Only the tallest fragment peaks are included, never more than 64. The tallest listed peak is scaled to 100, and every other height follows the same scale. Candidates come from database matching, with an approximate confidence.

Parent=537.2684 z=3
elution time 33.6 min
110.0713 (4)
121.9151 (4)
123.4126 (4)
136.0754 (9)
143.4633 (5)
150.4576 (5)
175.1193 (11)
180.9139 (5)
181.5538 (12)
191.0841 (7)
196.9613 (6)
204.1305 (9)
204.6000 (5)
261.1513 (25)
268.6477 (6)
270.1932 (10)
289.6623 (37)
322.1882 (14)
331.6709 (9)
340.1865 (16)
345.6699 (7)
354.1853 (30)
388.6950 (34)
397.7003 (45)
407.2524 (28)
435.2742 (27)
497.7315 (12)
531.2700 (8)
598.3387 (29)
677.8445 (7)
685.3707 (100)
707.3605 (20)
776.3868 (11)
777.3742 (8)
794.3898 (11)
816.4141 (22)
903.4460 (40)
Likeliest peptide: RIHNGESMSYLFR
ID confidence: 0.99
Chemical formula: C70H108N22O20S
Theoretical neutral mass: 1608.7831 Da
Intensity explained: 86%
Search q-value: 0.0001
Precursor neutral mass: 1608.783 Da
What each peak is:
  110.0713 immonium H
  136.0754 immonium Y
  175.1193 y1
  204.1305 b3^2+
  261.1513 b4^2+
  270.1932 b2
  289.6623 b5^2+
  322.1882 y2
  345.6699 b6-17^2+
  354.1853 b6^2+
  388.6950 b7-18^2+
  397.7003 b7^2+
  407.2524 b3
  435.2742 y3
  497.7315 b9-18^2+
  531.2700 precursor-18^3+
  598.3387 y4
  685.3707 y5
  707.3605 b6
  776.3868 b7-18
  777.3742 b7-17
  794.3898 b7
  816.4141 y6
  903.4460 y7

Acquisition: The sample originates from Homo sapiens. Recorded for this sample: strain: HAP1; material: cells; genotype: ADO knockout, transfected with JUNB-FLAG plasmid; health: chronic myelogenous leukemia derived cell line; treatment: non-targeting control siRNA; dose: 25 nM siRNA; medium: IMDM; extract: JUNB-FLAG immunoprecipitation (Flag-Trap), Arg-C digest. Run on Orbitrap Eclipse, fragmented with HCD.